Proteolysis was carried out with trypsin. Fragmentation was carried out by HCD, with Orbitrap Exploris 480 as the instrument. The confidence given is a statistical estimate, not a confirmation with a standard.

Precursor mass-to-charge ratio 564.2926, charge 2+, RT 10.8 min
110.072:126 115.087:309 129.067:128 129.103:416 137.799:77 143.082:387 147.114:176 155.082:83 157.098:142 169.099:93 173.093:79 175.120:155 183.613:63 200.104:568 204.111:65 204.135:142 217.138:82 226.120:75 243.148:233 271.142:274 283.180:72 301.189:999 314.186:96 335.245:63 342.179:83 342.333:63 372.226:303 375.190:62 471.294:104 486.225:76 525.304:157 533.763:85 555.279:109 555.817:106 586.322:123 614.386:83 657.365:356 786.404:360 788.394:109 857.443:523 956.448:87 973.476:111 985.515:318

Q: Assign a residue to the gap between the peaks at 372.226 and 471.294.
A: Gap: 99.068 | Match: valine (V) | Residue mass: 99.068

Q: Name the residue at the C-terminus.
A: K (lysine).

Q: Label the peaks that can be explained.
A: 147.114 y1 | 204.135 y2 | 301.189 y3 | 372.226 y4 | 471.294 y5 | 586.322 y6 | 657.365 y7 | 786.404 y8 | 857.443 y9 | 143.082 b2 | 200.104 b3 | 271.142 b4 | 342.179 b5 | 129.103 y1-18 | 283.180 y3-18 | 115.087 a2 | 243.148 a4 | 314.186 a5 | 129.067 internal AG | 155.082 internal PG | 169.099 internal AP | 226.120 internal APG

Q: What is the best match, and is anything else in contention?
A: AAGAAEADVAPGK
ID confidence: 99%
Close rivals: none

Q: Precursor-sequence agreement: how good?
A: The theoretical m/z is 564.2882, which gives an error of +7.8 ppm.